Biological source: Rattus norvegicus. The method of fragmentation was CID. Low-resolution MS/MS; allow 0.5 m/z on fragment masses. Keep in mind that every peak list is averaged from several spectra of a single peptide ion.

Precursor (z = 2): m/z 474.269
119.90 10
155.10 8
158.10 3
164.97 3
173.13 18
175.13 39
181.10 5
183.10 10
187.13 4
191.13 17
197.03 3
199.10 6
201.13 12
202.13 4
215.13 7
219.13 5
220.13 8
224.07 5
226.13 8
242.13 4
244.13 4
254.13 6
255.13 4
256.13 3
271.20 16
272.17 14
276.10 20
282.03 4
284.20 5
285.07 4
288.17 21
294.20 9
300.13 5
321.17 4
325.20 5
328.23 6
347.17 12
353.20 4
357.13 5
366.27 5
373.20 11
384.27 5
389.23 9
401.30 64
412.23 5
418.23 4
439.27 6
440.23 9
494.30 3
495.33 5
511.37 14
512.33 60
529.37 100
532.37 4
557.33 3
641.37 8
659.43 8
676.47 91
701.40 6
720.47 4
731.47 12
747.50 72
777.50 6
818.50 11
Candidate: EAAFQLLR - 0.99
Modifications: none
Elemental formula: C43H70N12O12
Bonds covered: 7 of 7
Source protein: Type 2 lactosamine alpha-2,3-sialyltransferase (St3gal6, P61943)
Position in protein: 236-243
Stretches of unproven order: none
Identified fragments:
| m/z | ion |
|---|---|
| 529.37 | y4 |
| 676.47 | y5 |
| 747.50 | y6 |
| 401.30 | y3 |
| 512.33 | y4-NH3 |
| 175.13 | y1 |
| 288.17 | y2 |
| 173.13 | a2 |
| 271.20 | y2-NH3 |
| 511.37 | y4-H2O |
| 272.17 | b3 |
| 201.13 | b2 |
| 818.50 | y7 |
| 183.10 | b2-H2O |
| 659.43 | y5-NH3 |
| 254.13 | b3-H2O |
| 384.27 | y3-NH3 |
| 244.13 | a3 |
| 158.10 | y1-NH3 |